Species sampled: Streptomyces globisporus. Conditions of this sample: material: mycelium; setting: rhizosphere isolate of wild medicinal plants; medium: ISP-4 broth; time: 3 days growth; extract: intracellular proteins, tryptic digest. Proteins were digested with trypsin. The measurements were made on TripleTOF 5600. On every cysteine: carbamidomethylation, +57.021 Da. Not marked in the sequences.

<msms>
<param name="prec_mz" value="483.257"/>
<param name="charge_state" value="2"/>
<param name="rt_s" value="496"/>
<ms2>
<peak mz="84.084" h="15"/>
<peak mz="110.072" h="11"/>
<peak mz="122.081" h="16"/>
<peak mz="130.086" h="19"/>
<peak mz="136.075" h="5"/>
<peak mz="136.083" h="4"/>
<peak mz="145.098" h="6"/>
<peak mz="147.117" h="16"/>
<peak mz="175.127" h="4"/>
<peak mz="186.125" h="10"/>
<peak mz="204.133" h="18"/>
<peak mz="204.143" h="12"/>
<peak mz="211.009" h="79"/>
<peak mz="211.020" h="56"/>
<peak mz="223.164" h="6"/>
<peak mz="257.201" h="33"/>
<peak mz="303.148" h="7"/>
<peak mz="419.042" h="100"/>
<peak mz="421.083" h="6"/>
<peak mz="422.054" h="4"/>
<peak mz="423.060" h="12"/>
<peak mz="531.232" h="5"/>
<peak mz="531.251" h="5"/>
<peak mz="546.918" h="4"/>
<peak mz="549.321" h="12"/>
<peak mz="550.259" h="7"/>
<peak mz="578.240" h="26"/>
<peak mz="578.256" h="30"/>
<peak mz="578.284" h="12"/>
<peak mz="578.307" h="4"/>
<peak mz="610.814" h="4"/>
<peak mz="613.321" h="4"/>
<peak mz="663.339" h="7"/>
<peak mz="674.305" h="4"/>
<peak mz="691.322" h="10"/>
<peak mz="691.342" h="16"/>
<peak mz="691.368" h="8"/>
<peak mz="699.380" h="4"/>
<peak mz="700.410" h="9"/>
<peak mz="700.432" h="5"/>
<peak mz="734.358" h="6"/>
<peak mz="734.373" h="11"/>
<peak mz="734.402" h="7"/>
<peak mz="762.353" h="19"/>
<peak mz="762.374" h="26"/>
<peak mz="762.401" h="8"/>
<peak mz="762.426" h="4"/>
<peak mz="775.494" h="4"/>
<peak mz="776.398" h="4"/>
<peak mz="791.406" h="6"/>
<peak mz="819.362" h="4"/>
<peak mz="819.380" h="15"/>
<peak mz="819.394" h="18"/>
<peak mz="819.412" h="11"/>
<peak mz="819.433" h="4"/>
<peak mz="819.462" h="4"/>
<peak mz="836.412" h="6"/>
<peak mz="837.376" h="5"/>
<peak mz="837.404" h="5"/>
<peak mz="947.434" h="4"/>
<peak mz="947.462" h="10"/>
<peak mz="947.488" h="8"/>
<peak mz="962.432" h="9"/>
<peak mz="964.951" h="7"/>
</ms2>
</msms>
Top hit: YREEIAGK [0.98]
Explained intensity: 19%
Bond coverage: 4 of 7
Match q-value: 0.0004
Protein's organism: Streptomyces globisporus
Observed mass: 964.499 Da
Residues whose order the peaks leave open: Y1-E4
Annotation: y2 (204.133); b4 (578.256); b5 (691.342); b6 (762.374); b7 (819.394); y1-NH3 (130.086); b5-NH3 (674.305); a4 (550.259); a5 (663.339); a7 (791.406); Y immonium (136.075)